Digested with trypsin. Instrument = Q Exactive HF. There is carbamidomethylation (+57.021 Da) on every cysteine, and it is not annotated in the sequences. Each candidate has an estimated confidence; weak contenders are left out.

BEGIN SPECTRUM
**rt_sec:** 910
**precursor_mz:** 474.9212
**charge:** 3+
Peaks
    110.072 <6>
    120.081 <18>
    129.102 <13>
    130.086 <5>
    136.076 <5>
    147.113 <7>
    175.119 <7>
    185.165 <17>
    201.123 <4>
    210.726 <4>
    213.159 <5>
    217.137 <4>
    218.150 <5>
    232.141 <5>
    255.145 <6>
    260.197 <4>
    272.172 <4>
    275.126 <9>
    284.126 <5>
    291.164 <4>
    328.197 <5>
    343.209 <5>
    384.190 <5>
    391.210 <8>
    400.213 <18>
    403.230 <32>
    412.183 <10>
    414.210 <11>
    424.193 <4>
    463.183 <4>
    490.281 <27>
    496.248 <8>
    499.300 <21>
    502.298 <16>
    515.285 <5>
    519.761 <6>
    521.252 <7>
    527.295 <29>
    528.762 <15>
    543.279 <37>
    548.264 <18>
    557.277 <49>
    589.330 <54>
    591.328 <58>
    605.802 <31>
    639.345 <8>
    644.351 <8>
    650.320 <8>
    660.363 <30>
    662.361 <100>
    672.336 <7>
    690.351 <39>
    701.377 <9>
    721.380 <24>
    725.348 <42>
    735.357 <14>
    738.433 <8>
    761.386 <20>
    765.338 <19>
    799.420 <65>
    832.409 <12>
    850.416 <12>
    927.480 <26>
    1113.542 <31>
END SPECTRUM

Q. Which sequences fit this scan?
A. VLPGEGAHATFAPR [very strong, 99%]

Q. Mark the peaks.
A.
mz,ion
175.119,y1
272.172,y2
343.209,y3
490.281,y4
591.328,y5
662.361,y6
799.420,y7
400.213,y7^2+
927.480,y9
528.762,y10^2+
1113.542,y11
557.277,y11^2+
605.802,y12^2+
213.159,b2
761.386,b8
255.145,y2-17
644.351,y6-18
391.210,y7-18^2+
519.761,y10-18^2+
548.264,y11-18^2+
185.165,a2
284.126,int PGE
412.183,int PGEGA
110.072,H immonium
120.081,F immonium

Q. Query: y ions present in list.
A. y1, y2, y3, y4, y5, y6, y7, y9, y10, y11 and y12.